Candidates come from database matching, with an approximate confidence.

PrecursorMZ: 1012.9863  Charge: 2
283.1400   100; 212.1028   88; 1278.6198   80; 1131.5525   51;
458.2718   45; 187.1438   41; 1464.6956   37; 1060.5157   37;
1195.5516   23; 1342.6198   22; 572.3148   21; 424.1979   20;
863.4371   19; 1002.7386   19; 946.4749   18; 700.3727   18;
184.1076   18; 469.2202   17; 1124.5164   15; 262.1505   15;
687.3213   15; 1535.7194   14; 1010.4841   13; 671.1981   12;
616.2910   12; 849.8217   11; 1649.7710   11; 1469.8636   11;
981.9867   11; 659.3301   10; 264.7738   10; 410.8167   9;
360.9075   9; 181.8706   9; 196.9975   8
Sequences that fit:
#1 TLPNAWFANM[Oxidation]YQNPVSR	confident, 99%
Modified residues: oxidation on M10 | Formula: C91H133N25O26S | Theoretical neutral mass: 2023.9574 Da | Precursor error: +0.3 ppm | Share of listed intensity explained: 69% | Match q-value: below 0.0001 | Protein: Cysteine synthase/cystathionine beta-synthase family protein (CT1921, Q8KB68) | Location: 136-152 | Species: Chlorobaculum tepidum | Order taken from the database: T1-W6, N9-M10, P14-V15, S16-R17
Fragment ions:
283.1400   100 (int PNA); 212.1028   88 (?); 1278.6198   80 (y11-CH4SO); 1131.5525   51 (y10-CH4SO);
458.2718   45 (y4); 187.1438   41 (a2); 1464.6956   37 (y12-CH4SO); 1060.5157   37 (y9-CH4SO);
1195.5516   23 (y10); 1342.6198   22 (y11); 572.3148   21 (y5); 424.1979   20 (?);
863.4371   19 (y7); 1002.7386   19 (?); 946.4749   18 (y8-CH4SO); 700.3727   18 (y6);
184.1076   18 (?); 469.2202   17 (int PNAW); 1124.5164   15 (y9); 262.1505   15 (y2);
687.3213   15 (int PNAWFA); 1535.7194   14 (?); 1010.4841   13 (?); 671.1981   12 (?);
616.2910   12 (int PNAWF); 849.8217   11 (?); 1649.7710   11 (y14-CH4SO); 1469.8636   11 (?);
981.9867   11 (?); 659.3301   10 (?); 264.7738   10 (?); 410.8167   9 (?);
360.9075   9 (?); 181.8706   9 (?); 196.9975   8 (?)

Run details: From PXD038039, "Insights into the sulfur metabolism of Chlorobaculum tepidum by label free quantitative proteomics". The analysed material came from Chlorobaculum tepidum TLS. Sample details: material: whole cell lysate; time: 40 hours post incubation. The digesting enzyme was trypsin. Fragmentation method: HCD.